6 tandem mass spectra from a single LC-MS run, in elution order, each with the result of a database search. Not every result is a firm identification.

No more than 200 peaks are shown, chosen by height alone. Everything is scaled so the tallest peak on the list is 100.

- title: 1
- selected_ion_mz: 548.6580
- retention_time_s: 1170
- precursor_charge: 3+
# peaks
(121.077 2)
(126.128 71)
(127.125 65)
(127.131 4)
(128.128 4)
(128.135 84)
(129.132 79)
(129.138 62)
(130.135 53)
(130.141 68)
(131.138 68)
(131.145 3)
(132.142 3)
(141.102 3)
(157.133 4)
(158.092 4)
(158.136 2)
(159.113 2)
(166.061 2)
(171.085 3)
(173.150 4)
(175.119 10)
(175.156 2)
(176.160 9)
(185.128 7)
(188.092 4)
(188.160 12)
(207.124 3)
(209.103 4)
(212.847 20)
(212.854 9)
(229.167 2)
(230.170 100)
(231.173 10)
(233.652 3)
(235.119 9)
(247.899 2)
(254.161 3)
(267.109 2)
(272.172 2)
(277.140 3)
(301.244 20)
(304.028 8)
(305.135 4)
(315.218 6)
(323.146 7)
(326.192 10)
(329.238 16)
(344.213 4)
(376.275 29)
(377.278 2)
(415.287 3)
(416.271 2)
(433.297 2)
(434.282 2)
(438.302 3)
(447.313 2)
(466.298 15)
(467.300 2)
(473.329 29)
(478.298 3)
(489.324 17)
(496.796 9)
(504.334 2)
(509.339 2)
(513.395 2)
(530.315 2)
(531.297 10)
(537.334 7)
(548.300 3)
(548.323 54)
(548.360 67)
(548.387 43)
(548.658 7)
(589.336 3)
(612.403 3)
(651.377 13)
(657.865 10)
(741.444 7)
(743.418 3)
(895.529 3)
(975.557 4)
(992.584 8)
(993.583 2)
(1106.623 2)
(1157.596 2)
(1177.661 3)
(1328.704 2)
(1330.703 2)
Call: (tmt)-VHANPHERPK(tmt) as its M+1 isotope
Chance of being right: 0.99
Other contenders: none close
Annotated peaks:
| m/z | ion |
|---|---|
| 126.128 | reporter |
| 127.125 | reporter |
| 127.131 | reporter |
| 128.128 | reporter |
| 128.135 | reporter |
| 129.132 | reporter |
| 129.138 | reporter |
| 130.135 | reporter |
| 130.141 | reporter |
| 131.138 | reporter |
| 131.145 | reporter |
| 132.142 | reporter iso1 |
| 230.170 | cleaved tag |
| 231.173 | cleaved tag iso1 |
| 233.652 | b2^2+ |
| 301.244 | a1 |
| 315.218 | y3^2+ |
| 323.146 | HAN internal |
| 326.192 | b4^2+ |
| 329.238 | b1 |
| 376.275 | y1 |
| 377.278 | y1 iso1 |
| 438.302 | a2 |
| 466.298 | b2 |
| 467.300 | b2 iso1 |
| 473.329 | y2 |
| 496.796 | y6^2+ |
| 509.339 | a3 |
| 537.334 | b3 |
| 548.323 | prec^3+ |
| 548.658 | prec^3+ iso1 |
| 589.336 | y8^2+ |
| 612.403 | y3-17 |
| 651.377 | b4 |
| 657.865 | y9^2+ |
| 741.444 | y4-17 |
| 895.529 | y5 |
| 975.557 | y6-17 |
| 992.584 | y6 |
| 993.583 | y6 iso1 |
| 1106.623 | y7 |
| 1177.661 | y8 |

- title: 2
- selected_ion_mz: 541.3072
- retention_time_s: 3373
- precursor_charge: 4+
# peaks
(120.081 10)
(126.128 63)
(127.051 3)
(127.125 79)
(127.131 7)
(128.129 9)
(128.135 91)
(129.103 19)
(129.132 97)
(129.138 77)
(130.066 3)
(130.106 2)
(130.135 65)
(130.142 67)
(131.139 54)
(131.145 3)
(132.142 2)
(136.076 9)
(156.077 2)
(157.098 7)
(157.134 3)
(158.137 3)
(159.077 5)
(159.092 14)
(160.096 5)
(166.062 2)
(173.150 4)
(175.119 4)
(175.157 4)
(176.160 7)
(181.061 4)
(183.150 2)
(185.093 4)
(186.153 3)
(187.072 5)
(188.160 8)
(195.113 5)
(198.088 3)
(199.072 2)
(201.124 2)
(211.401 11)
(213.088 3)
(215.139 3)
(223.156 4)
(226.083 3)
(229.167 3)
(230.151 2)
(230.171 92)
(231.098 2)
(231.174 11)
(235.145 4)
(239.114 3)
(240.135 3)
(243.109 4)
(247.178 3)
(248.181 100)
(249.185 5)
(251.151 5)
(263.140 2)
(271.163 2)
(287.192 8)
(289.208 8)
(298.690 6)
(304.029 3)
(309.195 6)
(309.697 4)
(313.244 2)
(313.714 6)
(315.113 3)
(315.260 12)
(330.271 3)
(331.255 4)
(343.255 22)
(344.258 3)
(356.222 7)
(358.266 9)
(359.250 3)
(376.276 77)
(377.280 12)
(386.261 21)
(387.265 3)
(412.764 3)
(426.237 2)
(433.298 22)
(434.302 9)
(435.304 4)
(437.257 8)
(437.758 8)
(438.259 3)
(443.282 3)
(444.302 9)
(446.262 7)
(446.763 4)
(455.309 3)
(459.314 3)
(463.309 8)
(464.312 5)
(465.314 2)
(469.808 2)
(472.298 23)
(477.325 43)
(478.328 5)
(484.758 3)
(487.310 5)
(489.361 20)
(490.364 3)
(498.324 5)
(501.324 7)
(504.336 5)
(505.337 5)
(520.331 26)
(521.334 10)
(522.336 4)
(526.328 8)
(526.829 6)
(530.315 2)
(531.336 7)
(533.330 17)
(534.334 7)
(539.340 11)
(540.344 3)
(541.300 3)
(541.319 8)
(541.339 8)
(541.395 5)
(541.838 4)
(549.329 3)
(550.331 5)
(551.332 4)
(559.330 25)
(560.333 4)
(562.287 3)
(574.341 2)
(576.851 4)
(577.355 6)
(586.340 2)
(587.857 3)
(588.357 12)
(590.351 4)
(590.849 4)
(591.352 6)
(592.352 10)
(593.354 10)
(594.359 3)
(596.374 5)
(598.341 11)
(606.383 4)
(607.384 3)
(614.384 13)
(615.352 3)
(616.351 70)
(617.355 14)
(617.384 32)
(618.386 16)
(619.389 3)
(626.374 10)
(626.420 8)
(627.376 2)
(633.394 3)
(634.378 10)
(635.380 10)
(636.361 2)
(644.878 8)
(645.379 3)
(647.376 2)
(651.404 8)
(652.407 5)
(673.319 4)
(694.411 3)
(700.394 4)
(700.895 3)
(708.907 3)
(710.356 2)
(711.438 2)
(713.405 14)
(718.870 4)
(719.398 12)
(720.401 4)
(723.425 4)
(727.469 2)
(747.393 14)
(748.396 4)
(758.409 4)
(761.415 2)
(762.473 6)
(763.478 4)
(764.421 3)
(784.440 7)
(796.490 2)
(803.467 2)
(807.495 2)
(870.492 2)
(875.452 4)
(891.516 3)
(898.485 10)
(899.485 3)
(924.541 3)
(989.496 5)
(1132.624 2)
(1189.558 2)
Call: (tmt)-VRPEIINESGNPSYK(tmt) as its M+1 isotope
Chance of being right: 0.85
Other contenders: none close
Annotated peaks:
| m/z | ion |
|---|---|
| 126.128 | reporter |
| 127.125 | reporter |
| 127.131 | reporter |
| 128.129 | reporter |
| 128.135 | reporter |
| 129.132 | reporter |
| 129.138 | reporter |
| 130.135 | reporter |
| 130.142 | reporter |
| 131.139 | reporter |
| 131.145 | reporter |
| 132.142 | reporter iso1 |
| 136.076 | Y immonium |
| 230.171 | cleaved tag |
| 231.174 | cleaved tag iso1 |
| 356.222 | b4^2+ |
| 358.266 | y1-18 |
| 359.250 | y1-17 |
| 376.276 | y1 |
| 377.280 | y1 iso1 |
| 412.764 | b5^2+ |
| 526.328 | b7^2+ |
| 526.829 | b7^2+ iso1 |
| 539.340 | y2 |
| 540.344 | y2 iso1 |
| 590.849 | b8^2+ |
| 591.352 | b8^2+ iso1 |
| 626.374 | y3 |
| 627.376 | y3 iso1 |
| 694.411 | b4-17 |
| 711.438 | b4 |
| 723.425 | y4 |
| 807.495 | b5-17 |

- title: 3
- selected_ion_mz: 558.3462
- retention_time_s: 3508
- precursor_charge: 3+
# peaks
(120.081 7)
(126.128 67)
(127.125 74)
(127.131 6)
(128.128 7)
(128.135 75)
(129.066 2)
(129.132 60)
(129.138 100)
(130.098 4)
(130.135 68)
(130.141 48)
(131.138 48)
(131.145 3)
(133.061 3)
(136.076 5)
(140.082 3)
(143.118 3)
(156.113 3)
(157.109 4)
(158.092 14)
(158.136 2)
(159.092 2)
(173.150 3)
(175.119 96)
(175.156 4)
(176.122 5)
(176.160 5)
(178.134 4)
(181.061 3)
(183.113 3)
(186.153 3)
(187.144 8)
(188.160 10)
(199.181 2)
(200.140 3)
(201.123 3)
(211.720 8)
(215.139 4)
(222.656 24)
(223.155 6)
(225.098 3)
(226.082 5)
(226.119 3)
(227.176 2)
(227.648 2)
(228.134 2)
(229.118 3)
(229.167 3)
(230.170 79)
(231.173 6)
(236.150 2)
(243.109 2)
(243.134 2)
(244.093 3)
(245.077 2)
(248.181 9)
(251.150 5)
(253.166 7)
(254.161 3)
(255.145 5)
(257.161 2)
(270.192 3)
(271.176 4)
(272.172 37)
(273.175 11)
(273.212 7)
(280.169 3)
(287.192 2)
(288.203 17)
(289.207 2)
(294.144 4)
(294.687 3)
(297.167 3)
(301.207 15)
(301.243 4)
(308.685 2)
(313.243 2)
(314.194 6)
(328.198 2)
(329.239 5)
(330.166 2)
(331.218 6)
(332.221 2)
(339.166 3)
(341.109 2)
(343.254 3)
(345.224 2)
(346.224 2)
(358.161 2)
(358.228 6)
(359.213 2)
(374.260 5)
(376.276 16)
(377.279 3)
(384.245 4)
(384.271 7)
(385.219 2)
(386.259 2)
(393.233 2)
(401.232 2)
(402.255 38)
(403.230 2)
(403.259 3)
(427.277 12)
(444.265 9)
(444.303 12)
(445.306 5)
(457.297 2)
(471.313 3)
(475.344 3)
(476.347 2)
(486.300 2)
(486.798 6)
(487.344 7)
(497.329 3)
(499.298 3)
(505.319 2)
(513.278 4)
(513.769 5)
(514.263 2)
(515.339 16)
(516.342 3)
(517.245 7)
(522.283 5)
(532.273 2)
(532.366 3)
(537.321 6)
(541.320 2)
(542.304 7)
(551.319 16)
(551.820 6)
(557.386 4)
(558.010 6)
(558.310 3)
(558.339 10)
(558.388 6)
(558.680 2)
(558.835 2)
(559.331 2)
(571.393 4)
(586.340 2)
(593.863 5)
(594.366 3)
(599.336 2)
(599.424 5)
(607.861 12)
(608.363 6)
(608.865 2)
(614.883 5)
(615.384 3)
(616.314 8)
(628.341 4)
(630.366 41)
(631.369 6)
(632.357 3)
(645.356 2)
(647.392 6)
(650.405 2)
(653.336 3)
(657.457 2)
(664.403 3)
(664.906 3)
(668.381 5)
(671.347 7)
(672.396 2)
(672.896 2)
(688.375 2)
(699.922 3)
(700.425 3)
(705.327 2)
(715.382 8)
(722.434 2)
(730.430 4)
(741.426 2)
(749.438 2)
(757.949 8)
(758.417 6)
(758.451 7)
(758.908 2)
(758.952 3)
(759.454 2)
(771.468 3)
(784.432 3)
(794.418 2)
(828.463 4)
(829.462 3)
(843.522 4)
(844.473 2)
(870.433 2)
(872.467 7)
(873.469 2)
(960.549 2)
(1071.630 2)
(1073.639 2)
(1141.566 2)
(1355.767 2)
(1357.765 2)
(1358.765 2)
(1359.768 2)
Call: (tmt)-VDNGK(tmt)ELIAVR as its M+1 isotope
Chance of being right: 0.99
Other contenders: none close
Annotated peaks:
| m/z | ion |
|---|---|
| 126.128 | reporter |
| 127.125 | reporter |
| 127.131 | reporter |
| 128.128 | reporter |
| 128.135 | reporter |
| 129.132 | reporter |
| 129.138 | reporter |
| 130.135 | reporter |
| 130.141 | reporter |
| 131.138 | reporter |
| 131.145 | reporter |
| 157.109 | y1-18 |
| 158.092 | y1-17 |
| 175.119 | y1 |
| 176.122 | y1 iso1 |
| 230.170 | cleaved tag |
| 231.173 | cleaved tag iso1 |
| 257.161 | y2-17 |
| 301.243 | a1 |
| 328.198 | y3-17 |
| 329.239 | b1 |
| 345.224 | y3 |
| 444.265 | b2 |
| 486.798 | b5^2+ |
| 551.319 | b6^2+ |
| 551.820 | b6^2+ iso1 |
| 558.010 | prec^3+ |
| 558.339 | prec^3+ iso1 |
| 571.393 | y5 |
| 607.861 | b7^2+ |
| 608.363 | b7^2+ iso1 |
| 608.865 | b7^2+ iso2 |
| 614.883 | y9^2+ |
| 615.384 | y9^2+ iso1 |
| 664.403 | b8^2+ |
| 664.906 | b8^2+ iso1 |
| 672.396 | y10^2+ |
| 672.896 | y10^2+ iso1 |
| 699.922 | b9^2+ |
| 700.425 | b9^2+ iso1 |

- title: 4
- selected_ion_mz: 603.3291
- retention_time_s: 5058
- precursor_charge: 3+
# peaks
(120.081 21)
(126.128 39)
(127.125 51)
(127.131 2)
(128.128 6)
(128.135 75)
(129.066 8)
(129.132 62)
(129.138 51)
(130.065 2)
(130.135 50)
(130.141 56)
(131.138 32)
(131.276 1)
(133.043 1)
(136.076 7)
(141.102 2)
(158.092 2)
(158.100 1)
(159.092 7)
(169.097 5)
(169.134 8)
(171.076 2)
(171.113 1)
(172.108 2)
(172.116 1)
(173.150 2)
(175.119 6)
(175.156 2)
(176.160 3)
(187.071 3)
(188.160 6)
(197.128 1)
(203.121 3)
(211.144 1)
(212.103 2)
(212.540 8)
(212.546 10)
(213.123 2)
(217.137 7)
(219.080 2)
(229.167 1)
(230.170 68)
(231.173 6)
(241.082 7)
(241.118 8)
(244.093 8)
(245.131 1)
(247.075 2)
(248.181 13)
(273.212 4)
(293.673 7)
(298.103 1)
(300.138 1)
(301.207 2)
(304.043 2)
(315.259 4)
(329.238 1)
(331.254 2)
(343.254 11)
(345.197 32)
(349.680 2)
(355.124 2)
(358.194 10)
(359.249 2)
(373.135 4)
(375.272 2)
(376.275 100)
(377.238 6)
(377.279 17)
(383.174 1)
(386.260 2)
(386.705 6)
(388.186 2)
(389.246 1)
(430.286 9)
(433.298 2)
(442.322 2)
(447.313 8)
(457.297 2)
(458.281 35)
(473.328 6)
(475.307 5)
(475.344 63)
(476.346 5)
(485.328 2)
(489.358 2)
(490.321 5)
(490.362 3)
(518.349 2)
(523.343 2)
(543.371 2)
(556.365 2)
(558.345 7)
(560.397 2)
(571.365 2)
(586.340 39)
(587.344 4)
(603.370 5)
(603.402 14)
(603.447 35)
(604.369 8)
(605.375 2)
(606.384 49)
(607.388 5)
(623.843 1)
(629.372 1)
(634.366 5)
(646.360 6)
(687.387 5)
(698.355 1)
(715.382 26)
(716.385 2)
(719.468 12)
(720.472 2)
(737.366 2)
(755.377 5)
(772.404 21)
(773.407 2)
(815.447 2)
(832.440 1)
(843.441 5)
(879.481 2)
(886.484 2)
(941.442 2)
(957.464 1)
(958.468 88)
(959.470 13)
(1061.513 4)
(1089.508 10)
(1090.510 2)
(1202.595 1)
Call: (tmt)-DIQEGADMLMVK(tmt)
Chance of being right: 0.99
Other contenders: none close
Annotated peaks:
| m/z | ion |
|---|---|
| 126.128 | reporter |
| 127.125 | reporter |
| 127.131 | reporter |
| 128.128 | reporter |
| 128.135 | reporter |
| 129.066 | GA internal |
| 129.132 | reporter |
| 129.138 | reporter |
| 130.135 | reporter |
| 130.141 | reporter |
| 131.138 | reporter |
| 187.071 | EG internal |
| 217.137 | ML-28 internal |
| 219.080 | DM-28 internal |
| 230.170 | cleaved tag |
| 231.173 | cleaved tag iso1 |
| 244.093 | GAD internal |
| 245.131 | ML internal |
| 247.075 | DM internal |
| 345.197 | b1 |
| 359.249 | y1-17 |
| 373.135 | EGAD internal |
| 376.275 | y1 |
| 377.279 | y1 iso1 |
| 430.286 | a2 |
| 458.281 | b2 |
| 475.344 | y2 |
| 476.346 | y2 iso1 |
| 558.345 | a3 |
| 586.340 | b3 |
| 587.344 | b3 iso1 |
| 606.384 | y3 |
| 607.388 | y3 iso1 |
| 687.387 | a4 |
| 698.355 | b4-17 |
| 715.382 | b4 |
| 716.385 | b4 iso1 |
| 719.468 | y4 |
| 720.472 | y4 iso1 |
| 755.377 | b5-17 |
| 772.404 | b5 |
| 773.407 | b5 iso1 |
| 815.447 | a6 |
| 843.441 | b6 |
| 941.442 | b7-17 |
| 958.468 | b7 |
| 959.470 | b7 iso1 |
| 1061.513 | a8 |
| 1089.508 | b8 |
| 1090.510 | b8 iso1 |
| 1202.595 | b9 |

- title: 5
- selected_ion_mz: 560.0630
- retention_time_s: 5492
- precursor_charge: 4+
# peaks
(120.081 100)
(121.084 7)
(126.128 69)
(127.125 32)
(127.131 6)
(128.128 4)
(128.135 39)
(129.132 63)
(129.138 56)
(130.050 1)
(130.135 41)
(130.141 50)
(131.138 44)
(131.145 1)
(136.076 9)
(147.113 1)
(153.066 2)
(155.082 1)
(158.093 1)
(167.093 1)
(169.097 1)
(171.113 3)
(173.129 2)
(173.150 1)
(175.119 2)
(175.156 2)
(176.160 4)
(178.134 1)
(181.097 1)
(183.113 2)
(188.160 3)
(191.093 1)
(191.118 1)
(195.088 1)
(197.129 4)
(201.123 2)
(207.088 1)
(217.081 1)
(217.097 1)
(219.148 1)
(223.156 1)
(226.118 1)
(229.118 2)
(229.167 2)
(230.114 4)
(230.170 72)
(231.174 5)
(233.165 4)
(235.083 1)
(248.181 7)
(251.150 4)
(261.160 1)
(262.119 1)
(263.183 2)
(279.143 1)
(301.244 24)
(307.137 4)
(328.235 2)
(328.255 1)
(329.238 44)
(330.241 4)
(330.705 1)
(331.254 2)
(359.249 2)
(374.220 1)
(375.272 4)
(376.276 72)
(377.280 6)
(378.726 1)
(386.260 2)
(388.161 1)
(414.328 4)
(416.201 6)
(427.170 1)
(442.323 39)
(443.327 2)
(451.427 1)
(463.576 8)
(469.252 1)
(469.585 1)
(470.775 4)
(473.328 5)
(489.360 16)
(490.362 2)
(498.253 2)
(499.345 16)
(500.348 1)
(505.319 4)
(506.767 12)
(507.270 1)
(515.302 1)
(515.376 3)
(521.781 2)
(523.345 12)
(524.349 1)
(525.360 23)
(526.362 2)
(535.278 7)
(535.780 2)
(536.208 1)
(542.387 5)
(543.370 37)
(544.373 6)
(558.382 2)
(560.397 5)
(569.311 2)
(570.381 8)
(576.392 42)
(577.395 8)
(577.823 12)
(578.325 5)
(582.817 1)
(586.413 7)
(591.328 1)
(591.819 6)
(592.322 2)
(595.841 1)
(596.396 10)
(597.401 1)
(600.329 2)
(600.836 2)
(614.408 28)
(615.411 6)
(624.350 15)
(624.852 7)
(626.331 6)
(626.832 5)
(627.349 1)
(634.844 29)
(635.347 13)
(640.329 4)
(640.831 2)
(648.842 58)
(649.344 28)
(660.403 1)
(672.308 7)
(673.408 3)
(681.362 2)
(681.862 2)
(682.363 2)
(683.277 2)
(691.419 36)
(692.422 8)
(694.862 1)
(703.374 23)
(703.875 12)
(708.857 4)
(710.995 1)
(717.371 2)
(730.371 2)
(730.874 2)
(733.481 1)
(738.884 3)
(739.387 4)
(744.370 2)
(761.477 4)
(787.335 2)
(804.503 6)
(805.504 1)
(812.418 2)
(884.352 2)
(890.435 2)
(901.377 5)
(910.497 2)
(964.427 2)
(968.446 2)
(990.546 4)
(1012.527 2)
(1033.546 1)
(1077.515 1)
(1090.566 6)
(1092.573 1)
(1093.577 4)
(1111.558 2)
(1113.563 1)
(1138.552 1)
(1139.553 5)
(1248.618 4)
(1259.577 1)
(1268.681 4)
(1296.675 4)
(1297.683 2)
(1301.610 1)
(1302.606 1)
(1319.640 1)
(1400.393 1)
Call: no reliable match

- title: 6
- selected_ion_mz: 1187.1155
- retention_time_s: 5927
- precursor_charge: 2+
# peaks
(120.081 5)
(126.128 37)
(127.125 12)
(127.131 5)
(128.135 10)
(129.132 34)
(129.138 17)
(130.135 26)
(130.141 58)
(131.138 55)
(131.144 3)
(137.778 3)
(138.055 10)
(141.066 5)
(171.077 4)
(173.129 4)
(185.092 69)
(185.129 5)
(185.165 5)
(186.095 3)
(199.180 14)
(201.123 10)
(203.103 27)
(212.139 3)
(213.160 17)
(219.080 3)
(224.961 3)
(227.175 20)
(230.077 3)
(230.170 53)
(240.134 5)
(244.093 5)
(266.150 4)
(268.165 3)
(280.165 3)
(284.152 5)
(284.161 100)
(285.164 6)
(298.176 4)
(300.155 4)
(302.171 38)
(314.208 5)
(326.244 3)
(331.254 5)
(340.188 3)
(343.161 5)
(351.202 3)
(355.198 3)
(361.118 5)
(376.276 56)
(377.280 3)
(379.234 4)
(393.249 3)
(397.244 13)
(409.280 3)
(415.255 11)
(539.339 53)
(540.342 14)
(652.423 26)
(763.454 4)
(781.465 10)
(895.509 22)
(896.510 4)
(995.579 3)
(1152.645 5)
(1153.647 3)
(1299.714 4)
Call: TTVLLADMNDFGTVNEIYK(tmt)
Chance of being right: 0.99
Other contenders: none close
Annotated peaks:
| m/z | ion |
|---|---|
| 120.081 | F immonium |
| 126.128 | reporter |
| 127.125 | reporter |
| 127.131 | reporter |
| 128.135 | reporter |
| 129.132 | reporter |
| 129.138 | reporter |
| 130.135 | reporter |
| 130.141 | reporter |
| 131.138 | reporter |
| 131.144 | reporter |
| 173.129 | TV-28 internal |
| 185.092 | b2-18 |
| 185.129 | LA internal |
| 185.165 | VL-28 internal |
| 186.095 | b2-18 iso1 |
| 199.180 | LL-28 internal |
| 201.123 | TV internal |
| 203.103 | b2 |
| 213.160 | VL internal |
| 227.175 | LL internal |
| 230.077 | ND internal |
| 230.170 | cleaved tag |
| 244.093 | NE internal |
| 284.161 | b3-18 |
| 285.164 | b3-18 iso1 |
| 300.155 | LAD internal |
| 302.171 | b3 |
| 314.208 | TVL internal |
| 326.244 | VLL internal |
| 343.161 | VNE internal |
| 361.118 | DMN internal |
| 376.276 | y1 |
| 377.280 | y1 iso1 |
| 397.244 | b4-18 |
| 415.255 | b4 |
| 539.339 | y2 |
| 540.342 | y2 iso1 |
| 652.423 | y3 |
| 763.454 | y4-18 |
| 781.465 | y4 |
| 895.509 | y5 |
| 896.510 | y5 iso1 |
| 1152.645 | y8 |
| 1153.647 | y8 iso1 |
| 1299.714 | y9 |

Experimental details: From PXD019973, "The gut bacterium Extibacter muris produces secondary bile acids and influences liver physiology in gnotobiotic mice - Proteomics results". The sample analysed here came from Mus musculus. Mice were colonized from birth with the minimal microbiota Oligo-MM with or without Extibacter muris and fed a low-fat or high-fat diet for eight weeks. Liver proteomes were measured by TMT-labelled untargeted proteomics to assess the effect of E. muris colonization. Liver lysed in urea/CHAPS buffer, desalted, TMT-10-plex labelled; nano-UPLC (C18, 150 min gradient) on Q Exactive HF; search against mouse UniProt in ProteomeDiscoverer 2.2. Sample details: material: liver. The protease here was trypsin. The instrument in this experiment was Q Exactive HF.